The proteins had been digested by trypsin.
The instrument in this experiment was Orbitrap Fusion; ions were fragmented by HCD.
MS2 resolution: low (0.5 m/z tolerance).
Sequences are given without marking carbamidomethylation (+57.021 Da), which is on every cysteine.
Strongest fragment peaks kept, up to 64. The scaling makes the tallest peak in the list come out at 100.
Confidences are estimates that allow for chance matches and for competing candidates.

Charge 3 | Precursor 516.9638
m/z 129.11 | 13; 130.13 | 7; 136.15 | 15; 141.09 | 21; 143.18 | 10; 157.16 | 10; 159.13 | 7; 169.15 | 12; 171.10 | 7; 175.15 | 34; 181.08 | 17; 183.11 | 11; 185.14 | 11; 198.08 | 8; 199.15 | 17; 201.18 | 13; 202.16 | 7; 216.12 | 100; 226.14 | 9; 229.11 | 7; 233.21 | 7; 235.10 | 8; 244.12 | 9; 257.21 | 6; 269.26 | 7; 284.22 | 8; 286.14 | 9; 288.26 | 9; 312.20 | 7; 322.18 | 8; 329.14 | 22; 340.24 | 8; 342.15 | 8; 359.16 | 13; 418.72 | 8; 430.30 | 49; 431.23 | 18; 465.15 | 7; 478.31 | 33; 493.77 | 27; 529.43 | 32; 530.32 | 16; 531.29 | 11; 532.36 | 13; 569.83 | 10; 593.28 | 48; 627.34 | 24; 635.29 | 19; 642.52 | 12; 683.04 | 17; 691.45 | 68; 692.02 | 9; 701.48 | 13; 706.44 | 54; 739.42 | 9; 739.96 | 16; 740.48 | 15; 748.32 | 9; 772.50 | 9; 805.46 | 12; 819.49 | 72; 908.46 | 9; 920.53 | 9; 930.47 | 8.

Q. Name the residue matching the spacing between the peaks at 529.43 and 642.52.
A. The gap equals 113.09 and corresponds to leucine or isoleucine (L/I), which has a residue mass of 113.08.

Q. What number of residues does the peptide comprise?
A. Its length is 14 residues.

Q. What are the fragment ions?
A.
141.09: a2
157.16: y1-H2O
169.15: b2
175.15: y1
216.12: y4(2+)
269.26: a3
288.26: y2
342.15: y3-NH3
359.16: y3
430.30: y4
431.23: y4 isotope
529.43: y5
569.83: y10(2+)
627.34: y11(2+)
642.52: y6
739.42: y13(2+)

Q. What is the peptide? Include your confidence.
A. APQDRPLELVAAIR (secure, 99%)